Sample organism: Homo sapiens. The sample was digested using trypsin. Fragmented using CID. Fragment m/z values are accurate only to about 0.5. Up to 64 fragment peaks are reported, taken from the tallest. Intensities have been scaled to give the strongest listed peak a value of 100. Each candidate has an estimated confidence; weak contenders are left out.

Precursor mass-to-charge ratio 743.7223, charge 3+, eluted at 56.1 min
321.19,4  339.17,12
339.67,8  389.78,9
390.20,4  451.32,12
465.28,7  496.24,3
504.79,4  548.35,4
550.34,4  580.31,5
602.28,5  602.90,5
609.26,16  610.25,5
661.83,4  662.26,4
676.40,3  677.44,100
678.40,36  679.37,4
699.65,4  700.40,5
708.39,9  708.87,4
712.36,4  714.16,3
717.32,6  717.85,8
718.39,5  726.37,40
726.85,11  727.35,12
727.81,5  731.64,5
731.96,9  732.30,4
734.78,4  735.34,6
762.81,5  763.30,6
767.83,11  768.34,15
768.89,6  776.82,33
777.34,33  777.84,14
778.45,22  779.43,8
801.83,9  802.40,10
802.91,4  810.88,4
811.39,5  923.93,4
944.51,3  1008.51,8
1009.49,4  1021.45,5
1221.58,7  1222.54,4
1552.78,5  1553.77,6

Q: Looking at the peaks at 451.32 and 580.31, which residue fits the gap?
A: Gap 128.99: glutamate (E), residue mass 129.04.

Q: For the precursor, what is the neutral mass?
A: Take the m/z, subtract 1.00728, multiply what remains by 3, and you get 2228.145 Da.

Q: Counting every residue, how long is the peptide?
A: 18 residues in total.

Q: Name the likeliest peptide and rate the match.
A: DHLSGVPTDVTVTETPEK[TMTpro] (99%)

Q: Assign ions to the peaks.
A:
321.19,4[none]  339.17,12[y3++]
339.67,8[none]  389.78,9[y4++]
390.20,4[none]  451.32,12[y1]
465.28,7[none]  496.24,3[none]
504.79,4[y6++]  548.35,4[none]
550.34,4[none]  580.31,5[y2]
602.28,5[b12-H2O++]  602.90,5[none]
609.26,16[b6]  610.25,5[b6 13C]
661.83,4[b13++]  662.26,4[none]
676.40,3[none]  677.44,100[y3]
678.40,36[y3 13C]  679.37,4[none]
699.65,4[none]  700.40,5[none]
708.39,9[none]  708.87,4[none]
712.36,4[none]  714.16,3[none]
717.32,6[b14-H2O++]  717.85,8[none]
718.39,5[none]  726.37,40[b14++]
726.85,11[none]  727.35,12[none]
727.81,5[none]  731.64,5[none]
731.96,9[none]  732.30,4[none]
734.78,4[none]  735.34,6[none]
762.81,5[none]  763.30,6[none]
767.83,11[b15-H2O++]  768.34,15[none]
768.89,6[none]  776.82,33[b15++]
777.34,33[none]  777.84,14[none]
778.45,22[y4]  779.43,8[none]
801.83,9[y12-H2O++]  802.40,10[none]
802.91,4[none]  810.88,4[y12++]
811.39,5[none]  923.93,4[none]
944.51,3[none]  1008.51,8[y6]
1009.49,4[y6 13C]  1021.45,5[b10]
1221.58,7[b12]  1222.54,4[b12 13C]
1552.78,5[b15]  1553.77,6[b15 13C]